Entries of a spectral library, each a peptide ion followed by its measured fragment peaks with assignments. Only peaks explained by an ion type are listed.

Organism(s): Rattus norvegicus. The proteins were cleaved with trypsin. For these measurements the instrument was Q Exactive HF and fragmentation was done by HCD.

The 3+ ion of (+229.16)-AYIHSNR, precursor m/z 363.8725
110.0718=100 "immonium H",112.0873=14 "immonium R-NH3",136.0764=10 "immonium Y",158.0924=11 "y1-NH3"
175.1194=49 "y1",230.1709=39 "tag ion",257.1322=5 "y4^2",273.2116=6 "a1"
289.1632=4 "y2",301.2076=10 "b1",376.1942=16 "y3",464.2734=21 "b2"
513.2551=9 "y4",577.3598=5 "b3"
Probability: 0.98